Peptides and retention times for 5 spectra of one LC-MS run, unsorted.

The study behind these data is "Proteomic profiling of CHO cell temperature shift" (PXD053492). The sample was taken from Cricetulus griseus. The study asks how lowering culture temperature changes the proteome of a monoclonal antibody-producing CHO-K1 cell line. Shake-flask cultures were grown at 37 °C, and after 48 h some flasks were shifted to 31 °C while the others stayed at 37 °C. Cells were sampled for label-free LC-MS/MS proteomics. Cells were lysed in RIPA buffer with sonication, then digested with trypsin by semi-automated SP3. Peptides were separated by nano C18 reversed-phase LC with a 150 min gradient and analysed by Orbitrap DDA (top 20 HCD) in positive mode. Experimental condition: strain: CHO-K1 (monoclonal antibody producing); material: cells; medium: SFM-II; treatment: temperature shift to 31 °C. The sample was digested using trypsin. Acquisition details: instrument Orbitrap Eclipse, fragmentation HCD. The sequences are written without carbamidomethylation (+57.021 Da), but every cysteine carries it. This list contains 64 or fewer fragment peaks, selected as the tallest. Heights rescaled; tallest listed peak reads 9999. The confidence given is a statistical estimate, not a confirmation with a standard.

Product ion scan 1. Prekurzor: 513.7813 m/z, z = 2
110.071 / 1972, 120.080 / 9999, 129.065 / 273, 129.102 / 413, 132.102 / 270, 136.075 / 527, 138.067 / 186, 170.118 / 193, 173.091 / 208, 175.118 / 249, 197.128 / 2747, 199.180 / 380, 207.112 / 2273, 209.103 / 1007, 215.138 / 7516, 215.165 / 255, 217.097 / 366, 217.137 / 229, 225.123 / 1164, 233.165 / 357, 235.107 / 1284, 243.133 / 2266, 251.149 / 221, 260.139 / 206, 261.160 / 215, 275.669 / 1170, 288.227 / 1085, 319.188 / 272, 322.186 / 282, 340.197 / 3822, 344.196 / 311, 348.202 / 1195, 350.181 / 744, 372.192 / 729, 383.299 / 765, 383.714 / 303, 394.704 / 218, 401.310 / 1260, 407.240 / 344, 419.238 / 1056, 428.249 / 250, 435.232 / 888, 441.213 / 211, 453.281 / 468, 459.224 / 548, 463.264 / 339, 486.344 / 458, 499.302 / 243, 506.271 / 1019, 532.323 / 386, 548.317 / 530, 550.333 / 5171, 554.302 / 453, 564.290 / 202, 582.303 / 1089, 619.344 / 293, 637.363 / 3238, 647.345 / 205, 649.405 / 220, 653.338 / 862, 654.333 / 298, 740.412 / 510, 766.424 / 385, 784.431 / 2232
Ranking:
- ELFSPLHAL 99%
Interpreted peaks: 110.071: immonium H, 120.080: immonium F, 132.102: y1+, 207.112: int. FS-CO, 209.103: int. HA, 215.138: a2+, 217.097: int. FS-H2O, 225.123: b2-H2O+, 233.165: int. LF-CO, 235.107: int. FS, 243.133: b2+, 251.149: int. LH, 261.160: int. LF, 275.669: y5++, 319.188: y6++, 322.186: y3-H2O+, 340.197: y3+, 348.202: int. PLH, 372.192: b3-H2O+, 383.714: y7-H2O++, 419.238: int. PLHA, 435.232: int. SPLH, 453.281: y4+, 459.224: b4-H2O+, 550.333: y5+, 637.363: y6+, 766.424: y7-H2O+, 784.431: y7+
Retention time: 97.5 min

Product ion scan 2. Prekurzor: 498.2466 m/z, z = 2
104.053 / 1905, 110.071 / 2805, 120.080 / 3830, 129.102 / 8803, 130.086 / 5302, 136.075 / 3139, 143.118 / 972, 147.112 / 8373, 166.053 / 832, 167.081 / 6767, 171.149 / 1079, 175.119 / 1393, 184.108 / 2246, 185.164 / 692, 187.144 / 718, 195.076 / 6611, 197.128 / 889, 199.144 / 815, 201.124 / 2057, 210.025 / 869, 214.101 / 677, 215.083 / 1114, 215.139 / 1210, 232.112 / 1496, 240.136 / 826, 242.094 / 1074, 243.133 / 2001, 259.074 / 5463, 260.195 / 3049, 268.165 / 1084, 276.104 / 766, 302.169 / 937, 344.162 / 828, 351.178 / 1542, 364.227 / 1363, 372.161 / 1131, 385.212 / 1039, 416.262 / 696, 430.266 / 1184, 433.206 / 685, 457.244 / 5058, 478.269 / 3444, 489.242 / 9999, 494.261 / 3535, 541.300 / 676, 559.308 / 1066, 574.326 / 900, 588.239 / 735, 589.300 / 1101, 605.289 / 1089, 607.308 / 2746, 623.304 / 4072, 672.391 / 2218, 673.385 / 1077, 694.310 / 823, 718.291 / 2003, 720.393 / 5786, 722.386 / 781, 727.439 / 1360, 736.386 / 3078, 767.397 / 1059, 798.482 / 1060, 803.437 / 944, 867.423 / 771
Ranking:
- QM[Oxidation]LESMIK 95%
Interpreted peaks: 104.053: immonium M, 129.102: y1-H2O+, 130.086: y1-NH3+, 147.112: y1+, 259.074: b2-NH3+, 260.195: y2+, 276.104: b2+, 372.161: b3-NH3+, 478.269: y4+, 489.242: precursor-H2O++, 588.239: b5-NH3+, 589.300: y5-H2O+, 607.308: y5+, 718.291: b6-H2O+, 720.393: y6+, 867.423: y7+
Retention time: 63.3 min

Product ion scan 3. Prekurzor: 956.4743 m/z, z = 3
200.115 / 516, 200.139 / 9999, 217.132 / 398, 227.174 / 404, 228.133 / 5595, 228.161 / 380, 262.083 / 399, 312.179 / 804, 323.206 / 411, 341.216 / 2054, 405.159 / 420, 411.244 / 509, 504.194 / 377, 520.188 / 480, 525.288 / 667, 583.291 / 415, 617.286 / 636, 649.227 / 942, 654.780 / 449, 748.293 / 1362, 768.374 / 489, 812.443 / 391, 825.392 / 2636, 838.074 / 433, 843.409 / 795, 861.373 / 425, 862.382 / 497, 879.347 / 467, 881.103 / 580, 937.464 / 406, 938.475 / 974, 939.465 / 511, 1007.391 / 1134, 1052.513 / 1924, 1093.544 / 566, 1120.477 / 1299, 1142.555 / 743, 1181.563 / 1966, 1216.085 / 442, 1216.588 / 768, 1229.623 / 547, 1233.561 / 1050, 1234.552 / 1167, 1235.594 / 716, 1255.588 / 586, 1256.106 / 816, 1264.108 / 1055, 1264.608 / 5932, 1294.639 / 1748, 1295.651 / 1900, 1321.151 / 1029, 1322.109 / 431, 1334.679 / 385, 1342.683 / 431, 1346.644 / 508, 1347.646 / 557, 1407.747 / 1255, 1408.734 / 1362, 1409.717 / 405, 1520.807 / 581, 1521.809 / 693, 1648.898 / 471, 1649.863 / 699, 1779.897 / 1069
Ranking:
- NILPFCDEVMQLLLENLGNENVHR 99%
Interpreted peaks: 200.139: a2+, 227.174: int. IL, 228.133: b2+, 312.179: y2+, 323.206: b3-H2O+, 341.216: b3+, 405.159: int. PFC, 411.244: y3+, 525.288: y4+, 649.227: int. PFCDE, 748.293: int. PFCDEV, 768.374: y6+, 825.392: y7+, 938.475: y8+, 1052.513: y9+, 1181.563: y10+, 1255.588: y21-NH3++, 1264.108: y21++, 1294.639: y11+, 1295.651: y11+ 13C, 1407.747: y12+, 1520.807: y13+, 1521.809: y13+ 13C, 1648.898: y14+, 1779.897: y15+
Retention time: 138.2 min

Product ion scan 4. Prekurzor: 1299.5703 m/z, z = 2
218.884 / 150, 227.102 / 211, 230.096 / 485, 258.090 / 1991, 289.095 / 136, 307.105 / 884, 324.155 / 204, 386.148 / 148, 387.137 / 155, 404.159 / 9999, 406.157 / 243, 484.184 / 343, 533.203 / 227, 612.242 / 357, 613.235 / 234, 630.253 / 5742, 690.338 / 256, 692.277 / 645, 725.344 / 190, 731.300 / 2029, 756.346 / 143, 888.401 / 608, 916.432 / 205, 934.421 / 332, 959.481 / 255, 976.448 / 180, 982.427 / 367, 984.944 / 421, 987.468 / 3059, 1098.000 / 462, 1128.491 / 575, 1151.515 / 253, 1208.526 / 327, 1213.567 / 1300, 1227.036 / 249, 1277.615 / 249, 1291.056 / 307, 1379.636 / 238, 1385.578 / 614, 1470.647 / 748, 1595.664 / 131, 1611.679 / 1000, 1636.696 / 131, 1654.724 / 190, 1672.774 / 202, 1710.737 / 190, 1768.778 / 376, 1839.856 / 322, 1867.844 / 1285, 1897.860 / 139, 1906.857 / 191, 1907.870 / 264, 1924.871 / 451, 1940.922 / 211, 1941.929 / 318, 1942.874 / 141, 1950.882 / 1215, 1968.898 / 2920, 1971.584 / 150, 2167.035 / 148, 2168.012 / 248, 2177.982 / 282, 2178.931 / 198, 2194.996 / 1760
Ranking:
- APEPCHPVVPEPCPSNVTPEPCQ 99%
Interpreted peaks: 227.102: int. PE, 230.096: int. PC-CO, 258.090: int. PC, 289.095: y2-H2O+, 307.105: y2+, 324.155: int. PEP, 386.148: y3-H2O+, 387.137: y3-NH3+, 404.159: y3+, 484.184: int. PEPC, 533.203: y4+, 612.242: y5-H2O+, 613.235: y5-NH3+, 630.253: y5+, 690.338: int. PCHPVV, 692.277: b6+, 731.300: y6+, 888.401: b8+, 934.421: b17++, 976.448: b18-NH3++, 984.944: b18++, 987.468: b9+, 1098.000: b20++, 1128.491: y10+, 1213.567: b11+, 1291.056: precursor-NH3++, 1385.578: y12+, 1470.647: b13+, 1611.679: y14+, 1636.696: b15-H2O+, 1654.724: b15+, 1710.737: y15+, 1768.778: b16+, 1839.856: a17+, 1867.844: b17+, 1906.857: y17+, 1907.870: y17+ 13C, 1950.882: b18-H2O+, 1968.898: b18+, 2177.982: b20-NH3+, 2194.996: b20+
Retention time: 73.3 min

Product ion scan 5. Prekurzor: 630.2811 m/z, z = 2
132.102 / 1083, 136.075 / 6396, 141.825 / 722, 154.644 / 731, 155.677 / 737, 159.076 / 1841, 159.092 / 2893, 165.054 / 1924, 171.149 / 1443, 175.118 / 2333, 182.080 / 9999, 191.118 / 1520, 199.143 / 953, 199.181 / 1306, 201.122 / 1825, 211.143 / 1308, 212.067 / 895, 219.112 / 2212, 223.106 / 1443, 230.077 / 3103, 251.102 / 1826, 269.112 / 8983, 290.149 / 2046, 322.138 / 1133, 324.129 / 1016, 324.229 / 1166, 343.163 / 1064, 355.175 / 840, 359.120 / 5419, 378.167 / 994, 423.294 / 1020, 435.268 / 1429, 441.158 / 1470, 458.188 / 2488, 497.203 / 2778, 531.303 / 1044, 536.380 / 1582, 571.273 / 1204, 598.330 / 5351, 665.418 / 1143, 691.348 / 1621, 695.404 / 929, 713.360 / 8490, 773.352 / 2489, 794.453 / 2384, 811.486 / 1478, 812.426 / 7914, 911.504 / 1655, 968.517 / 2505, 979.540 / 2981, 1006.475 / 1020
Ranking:
- DNEVLMAFASY 99%
Interpreted peaks: 136.075: immonium Y, 182.080: y1+, 212.067: b2-H2O+, 230.077: b2+, 251.102: y2-H2O+, 269.112: y2+, 290.149: int. AFA, 322.138: y3-H2O+, 343.163: int. NEV, 359.120: b3+, 441.158: b4-NH3+, 458.188: b4+, 571.273: b5+, 773.352: b7+
Retention time: 134.4 min